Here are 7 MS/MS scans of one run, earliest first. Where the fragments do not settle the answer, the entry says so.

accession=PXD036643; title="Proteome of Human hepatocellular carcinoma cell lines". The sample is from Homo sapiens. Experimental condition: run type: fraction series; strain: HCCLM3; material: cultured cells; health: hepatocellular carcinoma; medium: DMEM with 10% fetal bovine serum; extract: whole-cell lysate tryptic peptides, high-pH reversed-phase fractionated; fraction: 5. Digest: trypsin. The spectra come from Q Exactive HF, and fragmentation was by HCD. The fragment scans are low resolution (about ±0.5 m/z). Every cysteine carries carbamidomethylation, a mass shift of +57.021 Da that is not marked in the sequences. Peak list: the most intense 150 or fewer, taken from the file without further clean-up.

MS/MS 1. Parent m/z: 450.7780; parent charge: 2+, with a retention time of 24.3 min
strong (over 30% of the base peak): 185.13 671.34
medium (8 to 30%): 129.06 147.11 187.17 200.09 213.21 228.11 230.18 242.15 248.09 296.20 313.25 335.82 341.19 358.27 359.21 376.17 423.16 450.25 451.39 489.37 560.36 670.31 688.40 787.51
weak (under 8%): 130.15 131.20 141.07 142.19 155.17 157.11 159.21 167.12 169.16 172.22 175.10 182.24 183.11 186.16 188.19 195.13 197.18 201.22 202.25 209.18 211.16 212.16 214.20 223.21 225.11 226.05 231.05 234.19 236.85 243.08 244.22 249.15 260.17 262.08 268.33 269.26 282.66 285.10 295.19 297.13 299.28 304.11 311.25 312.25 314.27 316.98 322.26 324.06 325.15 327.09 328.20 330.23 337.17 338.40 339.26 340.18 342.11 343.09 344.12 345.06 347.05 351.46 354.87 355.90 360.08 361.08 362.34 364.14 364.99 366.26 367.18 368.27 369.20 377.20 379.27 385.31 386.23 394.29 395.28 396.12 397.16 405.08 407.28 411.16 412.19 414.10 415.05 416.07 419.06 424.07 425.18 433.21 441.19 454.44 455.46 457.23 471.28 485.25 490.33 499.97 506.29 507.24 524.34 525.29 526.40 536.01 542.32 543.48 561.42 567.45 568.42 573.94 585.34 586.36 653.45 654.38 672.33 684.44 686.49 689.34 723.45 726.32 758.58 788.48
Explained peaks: a(2) = 185.13, y(6)-NH3 = 671.34, y(5) = 560.36, y(6) = 688.40, y(3)-NH3 = 359.21, a(3) = 313.25, y(6)-H2O 2+ = 335.82, y(4) = 489.37, y(2) = 248.09, y(3)-H2O = 358.27, b(2) = 213.21, y(1)-H2O = 129.06, y(1) = 147.11, y(3) = 376.17, y(2)-H2O = 230.18, y(7) = 787.51, b(3) = 341.19, y(6)-NH3 M+1 = 672.33, y(6) M+1 = 689.34, b(6) = 653.45, y(4) M+1 = 490.33, b(4)-NH3 = 395.28, y(3) M+1 = 377.20, y(3)-NH3 M+1 = 360.08, b(2)-H2O = 195.13, y(5) M+1 = 561.42, y(7) M+1 = 788.48
What it could be:
- LVQALQTK [0.99]
Modifications: none; Peptide ends: one end was not made by the enzyme

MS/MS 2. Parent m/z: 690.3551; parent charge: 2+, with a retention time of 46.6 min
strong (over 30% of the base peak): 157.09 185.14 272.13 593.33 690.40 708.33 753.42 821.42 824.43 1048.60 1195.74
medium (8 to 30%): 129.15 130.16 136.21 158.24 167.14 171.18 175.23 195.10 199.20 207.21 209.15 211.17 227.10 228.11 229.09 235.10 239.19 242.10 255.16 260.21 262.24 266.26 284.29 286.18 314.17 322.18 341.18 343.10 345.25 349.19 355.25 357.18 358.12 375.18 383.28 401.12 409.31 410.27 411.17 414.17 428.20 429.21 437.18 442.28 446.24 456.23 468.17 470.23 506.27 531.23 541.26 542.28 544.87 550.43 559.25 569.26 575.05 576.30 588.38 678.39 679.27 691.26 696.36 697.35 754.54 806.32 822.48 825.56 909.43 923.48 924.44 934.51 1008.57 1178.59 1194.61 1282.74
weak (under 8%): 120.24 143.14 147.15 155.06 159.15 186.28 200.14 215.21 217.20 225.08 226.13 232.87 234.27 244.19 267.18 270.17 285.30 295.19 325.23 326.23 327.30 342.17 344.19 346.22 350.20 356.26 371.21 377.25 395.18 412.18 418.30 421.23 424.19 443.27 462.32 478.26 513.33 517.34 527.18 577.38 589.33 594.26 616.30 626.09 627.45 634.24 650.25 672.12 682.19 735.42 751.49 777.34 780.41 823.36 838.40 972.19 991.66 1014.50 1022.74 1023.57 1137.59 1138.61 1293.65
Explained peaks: y(5) = 593.33, a(2) = 157.09, y(2) = 272.13, y(7) = 821.42, b(2) = 185.14, y(6) = 708.33, y(10) = 1195.74, y(9) = 1048.60, b(4) = 446.24, y(11) = 1282.74, y(4) = 506.27, y(8) = 934.51, b(2)-H2O = 167.14, b(5) = 559.25, b(5)-NH3 = 542.28, b(3)-H2O = 314.17, y(1) = 175.23, b(4)-NH3 = 429.21, a(5) = 531.23, b(4)-H2O = 428.20, y(7) M+1 = 822.48, y(10)-NH3 = 1178.59, y(5)-NH3 = 576.30, b(5)-H2O = 541.26, y(3) = 409.31, y(2)-NH3 = 255.16, a(4) = 418.30, y(5) M+1 = 594.26
What it could be:
- PSFNLLDSPHPR [0.99]
Modifications: none

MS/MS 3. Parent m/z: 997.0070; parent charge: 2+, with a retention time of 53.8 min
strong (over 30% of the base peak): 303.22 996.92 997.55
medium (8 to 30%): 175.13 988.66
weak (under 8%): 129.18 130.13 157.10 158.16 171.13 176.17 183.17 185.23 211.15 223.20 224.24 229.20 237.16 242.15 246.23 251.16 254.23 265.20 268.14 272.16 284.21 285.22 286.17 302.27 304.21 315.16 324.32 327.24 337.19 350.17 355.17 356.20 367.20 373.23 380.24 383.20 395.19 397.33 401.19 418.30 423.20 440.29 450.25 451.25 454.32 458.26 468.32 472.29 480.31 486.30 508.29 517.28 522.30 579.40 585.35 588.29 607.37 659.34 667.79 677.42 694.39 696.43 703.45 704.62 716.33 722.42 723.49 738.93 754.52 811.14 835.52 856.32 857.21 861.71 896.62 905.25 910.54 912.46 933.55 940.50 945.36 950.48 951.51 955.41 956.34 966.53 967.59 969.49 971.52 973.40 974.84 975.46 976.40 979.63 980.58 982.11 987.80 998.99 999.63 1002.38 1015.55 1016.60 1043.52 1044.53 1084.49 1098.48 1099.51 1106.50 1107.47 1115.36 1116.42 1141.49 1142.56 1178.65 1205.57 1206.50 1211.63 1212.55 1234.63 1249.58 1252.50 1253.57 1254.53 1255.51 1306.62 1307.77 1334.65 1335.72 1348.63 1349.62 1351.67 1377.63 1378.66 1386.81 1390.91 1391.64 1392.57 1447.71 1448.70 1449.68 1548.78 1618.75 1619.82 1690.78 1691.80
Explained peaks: y(3) = 303.22, y(1) = 175.13, b(4)-H2O = 355.17, y(11)-NH3 = 1141.49, y(13)-NH3 = 1391.64, b(16) M+1 = 1691.80, b(2) = 185.23, b(10) = 1043.52, y(1)-NH3 = 158.16, b(16) = 1690.78, a(10) = 1015.55, y(12)-NH3 = 1254.53, y(3)-NH3 = 286.17, b(4) = 373.23, y(13)-NH3 M+1 = 1392.57, b(7) = 722.42, a(5) = 458.26, b(5)-H2O = 468.32, y(9) = 950.48, y(4)-NH3 = 401.19, y(12)-NH3 M+1 = 1255.51, b(5) = 486.30, y(11)-NH3 M+1 = 1142.56, y(4) = 418.30, a(7) = 694.39, b(10) M+1 = 1044.53, y(7) = 659.34, b(3) = 272.16, y(14) 2+ = 754.52, b(4)-H2O M+1 = 356.20, b(7) M+1 = 723.49
What it could be:
- LASTLVHLGEYQAAVDGAR with a sodium ion in place of a proton (+21.982 Da); the site is not settled [0.90]

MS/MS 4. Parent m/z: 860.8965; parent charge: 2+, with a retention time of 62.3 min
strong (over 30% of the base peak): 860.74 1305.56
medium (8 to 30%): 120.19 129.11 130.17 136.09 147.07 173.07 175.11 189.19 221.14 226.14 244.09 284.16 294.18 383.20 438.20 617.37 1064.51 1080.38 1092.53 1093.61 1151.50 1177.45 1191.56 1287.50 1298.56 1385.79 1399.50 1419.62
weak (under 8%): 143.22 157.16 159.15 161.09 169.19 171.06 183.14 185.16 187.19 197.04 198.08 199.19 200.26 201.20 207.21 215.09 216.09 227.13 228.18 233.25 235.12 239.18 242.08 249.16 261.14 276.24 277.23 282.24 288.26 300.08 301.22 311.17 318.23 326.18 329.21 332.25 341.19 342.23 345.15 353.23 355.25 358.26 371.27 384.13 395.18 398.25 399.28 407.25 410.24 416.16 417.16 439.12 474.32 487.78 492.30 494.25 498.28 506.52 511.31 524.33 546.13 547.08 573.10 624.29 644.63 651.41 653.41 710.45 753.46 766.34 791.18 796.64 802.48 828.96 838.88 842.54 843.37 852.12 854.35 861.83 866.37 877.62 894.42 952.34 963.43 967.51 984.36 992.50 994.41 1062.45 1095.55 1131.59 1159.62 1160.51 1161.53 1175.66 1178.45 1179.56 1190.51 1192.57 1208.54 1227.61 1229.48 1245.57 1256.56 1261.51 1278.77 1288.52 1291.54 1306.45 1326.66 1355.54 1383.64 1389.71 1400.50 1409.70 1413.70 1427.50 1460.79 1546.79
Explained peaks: y(10) = 1305.56, y(1)-H2O = 129.11, b(9) = 1092.53, y(1) = 147.07, y(2) = 294.18, b(3)-H2O = 284.16, y(8) = 1080.38, b(9) M+1 = 1093.61, b(2) = 189.19, y(11) = 1419.62, imm F = 120.19, y(3) = 395.18, b(10) = 1179.56, b(4)-H2O = 398.25, b(2)-H2O = 171.06, a(2) = 161.09, y(7) = 894.42, y(9) = 1208.54, imm W = 159.15, y(10) 2+ = 653.41, b(4) = 416.16, parent-H2O 2+ = 852.12, y(10) M+1 = 1306.45, b(10)-H2O = 1161.53, b(11) = 1326.66, b(6)-NH3 = 624.29, y(11) 2+ = 710.45, y(9)-H2O = 1190.51, y(4)-H2O = 524.33, y(8)-H2O = 1062.45
What it could be:
- STLNPQWNESFTFK with a sodium ion in place of a proton (+21.982 Da); the site is not settled [0.90]

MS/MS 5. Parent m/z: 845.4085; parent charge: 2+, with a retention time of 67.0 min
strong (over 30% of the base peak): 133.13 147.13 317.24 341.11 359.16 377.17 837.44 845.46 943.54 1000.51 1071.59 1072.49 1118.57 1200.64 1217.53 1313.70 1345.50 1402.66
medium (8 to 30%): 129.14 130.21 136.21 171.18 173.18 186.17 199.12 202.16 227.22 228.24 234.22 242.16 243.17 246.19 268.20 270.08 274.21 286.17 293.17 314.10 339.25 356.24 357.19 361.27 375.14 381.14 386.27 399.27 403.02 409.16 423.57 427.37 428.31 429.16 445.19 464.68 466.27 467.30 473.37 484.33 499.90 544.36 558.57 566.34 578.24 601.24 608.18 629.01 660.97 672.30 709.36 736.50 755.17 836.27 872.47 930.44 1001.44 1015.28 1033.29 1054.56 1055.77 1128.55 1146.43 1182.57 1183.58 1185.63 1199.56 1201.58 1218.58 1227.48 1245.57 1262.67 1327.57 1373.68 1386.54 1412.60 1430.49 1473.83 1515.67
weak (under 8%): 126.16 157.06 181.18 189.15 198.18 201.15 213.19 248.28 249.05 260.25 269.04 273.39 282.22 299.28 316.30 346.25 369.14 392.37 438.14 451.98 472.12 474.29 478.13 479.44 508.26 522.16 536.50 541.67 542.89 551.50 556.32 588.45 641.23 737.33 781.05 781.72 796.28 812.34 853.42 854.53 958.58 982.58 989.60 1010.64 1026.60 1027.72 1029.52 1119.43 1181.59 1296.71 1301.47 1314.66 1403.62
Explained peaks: none
What it could be: no confident match

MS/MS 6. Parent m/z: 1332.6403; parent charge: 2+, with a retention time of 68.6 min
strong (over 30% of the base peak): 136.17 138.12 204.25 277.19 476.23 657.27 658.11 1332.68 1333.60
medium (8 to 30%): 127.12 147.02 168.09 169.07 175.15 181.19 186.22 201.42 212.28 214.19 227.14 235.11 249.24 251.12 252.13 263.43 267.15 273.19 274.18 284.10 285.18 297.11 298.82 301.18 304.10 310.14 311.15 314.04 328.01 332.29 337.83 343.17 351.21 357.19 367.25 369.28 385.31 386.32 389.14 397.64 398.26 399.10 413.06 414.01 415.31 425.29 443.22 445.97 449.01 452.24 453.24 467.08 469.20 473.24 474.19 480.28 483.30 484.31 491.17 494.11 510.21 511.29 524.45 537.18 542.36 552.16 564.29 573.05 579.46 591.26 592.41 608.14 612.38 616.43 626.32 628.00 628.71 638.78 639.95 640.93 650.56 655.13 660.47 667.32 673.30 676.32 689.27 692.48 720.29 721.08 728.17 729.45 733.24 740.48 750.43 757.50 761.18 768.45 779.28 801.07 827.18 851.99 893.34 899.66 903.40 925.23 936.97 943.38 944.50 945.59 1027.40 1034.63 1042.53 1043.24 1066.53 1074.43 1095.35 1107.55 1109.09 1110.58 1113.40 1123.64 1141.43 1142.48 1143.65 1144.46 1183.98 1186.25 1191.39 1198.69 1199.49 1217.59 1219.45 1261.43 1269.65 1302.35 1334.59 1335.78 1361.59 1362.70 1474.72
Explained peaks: b(2) = 277.19, imm Y = 136.17, y(4) = 476.23, y(1) = 175.15, y(10) = 1141.43, a(2) = 249.24, y(10) M+1 = 1142.48, y(8) = 943.38, y(13) = 1474.72, y(11) = 1198.69, y(9) = 1042.53, y(12) M+1 = 1362.70, y(12) = 1361.59, y(5) = 591.26, y(8) M+1 = 944.50, y(3) = 389.14
What it could be:
- IYQPEGEEGWLYGVVSHQDSITR as its M+1 isotope [0.98]
Modifications: none

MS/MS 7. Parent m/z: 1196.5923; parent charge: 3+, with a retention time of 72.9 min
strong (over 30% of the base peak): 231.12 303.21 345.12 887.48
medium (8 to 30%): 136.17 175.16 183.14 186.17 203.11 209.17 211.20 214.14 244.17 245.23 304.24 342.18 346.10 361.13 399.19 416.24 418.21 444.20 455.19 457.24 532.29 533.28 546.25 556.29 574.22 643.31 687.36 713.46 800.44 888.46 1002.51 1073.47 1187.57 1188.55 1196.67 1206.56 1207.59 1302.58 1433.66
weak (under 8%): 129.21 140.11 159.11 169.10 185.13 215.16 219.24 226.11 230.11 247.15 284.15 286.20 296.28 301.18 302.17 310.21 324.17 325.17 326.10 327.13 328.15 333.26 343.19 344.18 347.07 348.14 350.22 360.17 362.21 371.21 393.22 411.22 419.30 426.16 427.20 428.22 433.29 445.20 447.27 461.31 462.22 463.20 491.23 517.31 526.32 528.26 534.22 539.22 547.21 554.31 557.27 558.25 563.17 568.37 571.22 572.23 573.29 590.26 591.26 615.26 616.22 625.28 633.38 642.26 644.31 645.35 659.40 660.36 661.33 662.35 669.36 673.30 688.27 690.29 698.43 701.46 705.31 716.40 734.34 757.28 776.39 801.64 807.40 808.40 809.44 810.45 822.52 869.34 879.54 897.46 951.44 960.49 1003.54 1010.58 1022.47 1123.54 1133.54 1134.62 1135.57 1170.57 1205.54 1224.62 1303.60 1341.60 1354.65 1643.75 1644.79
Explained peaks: y(2) = 303.21, b(3) = 345.12, y(8) = 887.48, b(2) = 231.12, y(1) = 175.16, y(11) = 1187.57, y(6) = 713.46, b(4) = 444.20, a(2) = 203.11, a(4) = 416.24, y(8) M+1 = 888.46, y(12) = 1302.58, y(9) = 1002.51, b(5)-NH3 = 574.22, y(7) = 800.44, y(11) M+1 = 1188.55, y(10) = 1073.47, y(13) = 1433.66, imm Y = 136.17, y(3) = 418.21, b(5)-H2O = 573.29, b(5) = 591.26, b(3)-H2O = 327.13, y(12) M+1 = 1303.60, b(4) M+1 = 445.20, y(15) = 1643.75, y(2)-NH3 = 286.20, b(4)-H2O = 426.16, y(9) M+1 = 1003.54, y(4) = 517.31, y(15) M+1 = 1644.79, y(7) M+1 = 801.64, b(6) = 690.29, b(6)-NH3 = 673.30, y(11)-NH3 = 1170.57
What it could be:
- TENVFVDEPLIHATTYIPLMDNADSSPVVDKR as its M+1 isotope [0.90]
Modifications: none